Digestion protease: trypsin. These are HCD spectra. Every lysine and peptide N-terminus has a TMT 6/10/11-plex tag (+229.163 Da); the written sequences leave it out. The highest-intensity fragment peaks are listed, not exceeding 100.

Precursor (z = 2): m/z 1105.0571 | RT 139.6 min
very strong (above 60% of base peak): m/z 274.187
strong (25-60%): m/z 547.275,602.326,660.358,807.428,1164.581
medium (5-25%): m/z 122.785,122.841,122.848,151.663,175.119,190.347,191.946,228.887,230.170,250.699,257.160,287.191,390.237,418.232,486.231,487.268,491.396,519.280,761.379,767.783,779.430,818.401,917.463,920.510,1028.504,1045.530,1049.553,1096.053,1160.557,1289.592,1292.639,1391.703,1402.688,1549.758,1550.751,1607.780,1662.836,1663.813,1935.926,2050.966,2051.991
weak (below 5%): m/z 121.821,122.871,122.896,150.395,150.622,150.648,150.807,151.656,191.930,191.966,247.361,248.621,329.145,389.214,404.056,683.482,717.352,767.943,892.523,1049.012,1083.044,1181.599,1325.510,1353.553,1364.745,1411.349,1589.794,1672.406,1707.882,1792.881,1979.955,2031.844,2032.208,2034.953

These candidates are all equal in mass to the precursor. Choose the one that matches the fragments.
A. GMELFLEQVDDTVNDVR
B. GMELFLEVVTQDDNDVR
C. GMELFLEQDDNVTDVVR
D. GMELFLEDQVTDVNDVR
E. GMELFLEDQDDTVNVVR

D fits best. Matches among the b and y ions: 21 for A, 17 for B, 18 for C, 25 for D and 20 for E.

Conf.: very high, 99%
What each peak is: 175.119 is y1; 274.187 is y2; 389.214 is y3; 602.326 is y5; 717.352 is y6; 818.401 is y7; 917.463 is y8; 1045.530 is y9; 1160.557 is y10; 1289.592 is y11; 1402.688 is y12; 1549.758 is y13; 1662.836 is y14; 287.191 is b1; 418.232 is b2; 547.275 is b3; 660.358 is b4; 807.428 is b5; 920.510 is b6; 1049.553 is b7; 1164.581 is b8; 1292.639 is b9; 1391.703 is b10; 1607.780 is b12; 1935.926 is b15; 257.160 is y2-NH3; 486.231 is y4-NH3; 1028.504 is y9-NH3; 390.237 is a2; 519.280 is a3; 779.430 is a5; 1096.053 is parent-H2O(2+); 329.145 is int(DVN); 230.170 is cleaved tag; 1550.751 is y13 isotope